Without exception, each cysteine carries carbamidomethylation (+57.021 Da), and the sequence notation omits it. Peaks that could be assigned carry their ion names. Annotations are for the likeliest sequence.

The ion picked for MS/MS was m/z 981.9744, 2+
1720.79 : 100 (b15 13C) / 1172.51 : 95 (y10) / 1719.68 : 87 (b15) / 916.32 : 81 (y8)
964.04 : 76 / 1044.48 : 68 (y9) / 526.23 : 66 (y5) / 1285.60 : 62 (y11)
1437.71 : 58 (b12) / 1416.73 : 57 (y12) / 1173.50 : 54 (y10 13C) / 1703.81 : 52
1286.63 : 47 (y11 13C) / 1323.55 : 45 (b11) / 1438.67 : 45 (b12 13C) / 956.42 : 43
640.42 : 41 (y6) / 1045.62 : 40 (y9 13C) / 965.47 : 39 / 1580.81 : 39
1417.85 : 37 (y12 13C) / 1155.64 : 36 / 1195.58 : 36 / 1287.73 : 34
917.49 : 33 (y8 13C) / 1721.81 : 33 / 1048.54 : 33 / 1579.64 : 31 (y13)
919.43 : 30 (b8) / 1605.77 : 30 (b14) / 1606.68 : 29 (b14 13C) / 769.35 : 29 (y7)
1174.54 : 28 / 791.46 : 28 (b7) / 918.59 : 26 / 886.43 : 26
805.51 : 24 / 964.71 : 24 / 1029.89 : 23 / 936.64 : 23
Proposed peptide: TPNAYMLQQFENPANPK [very high, 99%]
PTMs: none
Calculated mass: 1961.9305 Da
Mass error: +1.9 ppm
Intensity explained: 67%
Bonds covered: 11 of 16
Order not shown by the fragments: T1-A4, P13-A14, P16-K17

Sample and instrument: Sample source (organism): Ceratopteris richardii. Sample conditions: run type: fraction series; material: frond extract; extract: native extract, size exclusion chromatography. Proteins were subjected to digestion with trypsin. MS used: Orbitrap Fusion. Low-resolution MS/MS; allow 0.5 m/z on fragment masses.